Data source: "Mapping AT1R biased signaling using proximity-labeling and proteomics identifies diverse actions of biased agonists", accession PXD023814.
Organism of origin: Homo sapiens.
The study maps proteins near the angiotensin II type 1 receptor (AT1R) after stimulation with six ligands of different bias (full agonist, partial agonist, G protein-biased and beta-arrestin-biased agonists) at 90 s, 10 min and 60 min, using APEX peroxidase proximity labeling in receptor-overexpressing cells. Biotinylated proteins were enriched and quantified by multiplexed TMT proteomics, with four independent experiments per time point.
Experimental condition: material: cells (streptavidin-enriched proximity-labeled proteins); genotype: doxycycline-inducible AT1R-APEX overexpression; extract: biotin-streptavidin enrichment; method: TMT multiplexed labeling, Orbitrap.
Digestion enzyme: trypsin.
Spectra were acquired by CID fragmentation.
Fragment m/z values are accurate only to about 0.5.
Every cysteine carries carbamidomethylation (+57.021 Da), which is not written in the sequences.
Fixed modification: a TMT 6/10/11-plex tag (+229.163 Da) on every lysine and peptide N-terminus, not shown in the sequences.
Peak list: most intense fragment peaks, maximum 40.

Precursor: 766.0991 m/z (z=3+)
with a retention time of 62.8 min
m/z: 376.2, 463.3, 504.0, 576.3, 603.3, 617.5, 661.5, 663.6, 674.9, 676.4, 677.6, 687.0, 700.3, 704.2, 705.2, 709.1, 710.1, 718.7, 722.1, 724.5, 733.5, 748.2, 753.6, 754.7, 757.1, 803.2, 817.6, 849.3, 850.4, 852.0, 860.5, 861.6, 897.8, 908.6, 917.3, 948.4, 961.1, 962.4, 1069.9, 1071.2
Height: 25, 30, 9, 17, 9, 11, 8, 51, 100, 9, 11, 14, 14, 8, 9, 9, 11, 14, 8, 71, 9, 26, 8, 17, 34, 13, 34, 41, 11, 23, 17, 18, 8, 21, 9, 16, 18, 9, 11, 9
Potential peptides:
- KGELSMEDVWSLSK [99%]
PTMs: only the fixed ones; Chemical formula: C94[13C]12H173N20[15N]3O30S; Precursor error: +0.1 ppm; Explained intensity: 61%; Precursor neutral mass: 2295.275 Da; Order not fixed by the main ion series: K1-E7
Annotated peaks: {"674.9": "b8++", "724.5": "b9++", "663.6": "y4+", "849.3": "y5+", "817.6": "b10++", "463.3": "y2+", "376.2": "y1+", "852.0": "b11-H2O++", "908.6": "b12-H2O++", "961.1": "b13++", "576.3": "y3+", "948.4": "y6+", "617.5": "b7++", "850.4": "y5+ iso1", "917.3": "b12++"}